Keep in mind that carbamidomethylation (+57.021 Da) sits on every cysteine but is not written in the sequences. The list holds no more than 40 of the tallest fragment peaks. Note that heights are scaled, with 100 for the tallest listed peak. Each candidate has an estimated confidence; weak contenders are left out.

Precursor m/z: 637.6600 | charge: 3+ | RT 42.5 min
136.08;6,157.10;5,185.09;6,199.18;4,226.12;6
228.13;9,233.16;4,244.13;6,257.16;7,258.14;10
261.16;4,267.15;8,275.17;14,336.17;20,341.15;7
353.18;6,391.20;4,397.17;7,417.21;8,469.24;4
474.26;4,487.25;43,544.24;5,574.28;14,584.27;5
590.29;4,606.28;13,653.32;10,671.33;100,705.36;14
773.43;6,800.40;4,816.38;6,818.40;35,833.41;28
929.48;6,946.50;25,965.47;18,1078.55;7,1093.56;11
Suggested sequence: DKFSQVQIFFPSPDQK - 99%
Precursor error: +0.4 ppm
Backbone bonds with an ion: 11 of 15
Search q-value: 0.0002
Annotated peaks:
y(2) +QK: 275.17
y(4) +PD: 487.25
y(5) +S: 574.28
y(6) +P: 671.33
y(6)^2+: 336.17
y(7) +F: 818.40
y(8) +F: 965.47
y(9) +I: 1078.55
b(2) +DK: 244.13
b(3) +F: 391.20
b(5) +SQ: 606.28
b(6) +V: 705.36
b(6)^2+: 353.18
b(7) +Q: 833.41
b(7)^2+: 417.21
b(8) +I: 946.50
b(9) +F: 1093.56
y(2)-H2O: 257.16
y(2)-NH3: 258.14
y(4)-H2O: 469.24
y(6)-H2O: 653.32
y(7)-H2O: 800.40
b(2)-H2O: 226.12
b(7)-NH3: 816.38
int. PS-CO: 157.10
int. PS: 185.09
int. QV: 228.13
int. IF-CO: 233.16
int. IF: 261.16
int. PDQ: 341.15
int. PSPD: 397.17

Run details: The digestion used trypsin. Instrument of acquisition: Q Exactive Plus.